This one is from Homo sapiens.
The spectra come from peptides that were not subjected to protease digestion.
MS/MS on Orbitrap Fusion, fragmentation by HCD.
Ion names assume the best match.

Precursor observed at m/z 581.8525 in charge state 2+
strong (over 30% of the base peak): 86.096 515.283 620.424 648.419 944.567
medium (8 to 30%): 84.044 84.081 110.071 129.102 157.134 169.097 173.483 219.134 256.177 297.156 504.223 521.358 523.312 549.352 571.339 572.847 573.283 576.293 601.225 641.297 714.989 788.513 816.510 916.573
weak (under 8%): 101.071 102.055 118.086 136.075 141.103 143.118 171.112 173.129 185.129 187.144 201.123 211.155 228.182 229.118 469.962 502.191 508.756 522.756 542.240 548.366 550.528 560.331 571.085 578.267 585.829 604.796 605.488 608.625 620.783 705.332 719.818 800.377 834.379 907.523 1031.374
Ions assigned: [(118.086, "y1+"), (219.134, "y2+"), (515.283, "y5+"), (907.523, "y9+"), (256.177, "b2+"), (549.352, "b5+"), (648.419, "b6+"), (816.510, "b8+"), (944.567, "b9+"), (523.312, "b10++"), (201.123, "y2-H2O+"), (228.182, "a2+"), (521.358, "a5+"), (620.424, "a6+"), (788.513, "a8+"), (916.573, "a9+"), (572.847, "prec-H2O++"), (297.156, "internal PAQ"), (84.044, "Q-NH3 immonium"), (101.071, "Q immonium")]
Suggested sequence: RVPPVVPAQTV
Certainty: secure
Close rivals: none found
Modifications: none | Molecular formula: C53H91N15O14 | Monoisotopic mass: 1161.6870 Da | Backbone bonds with an ion: 6 of 10 | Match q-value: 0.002 | Source protein: Zinc finger and BTB domain-containing protein 45 (ZBTB45, Q96K62) | Location: 70-80 | Stretches of unproven order: R1-V2, P3-V5, P7-A8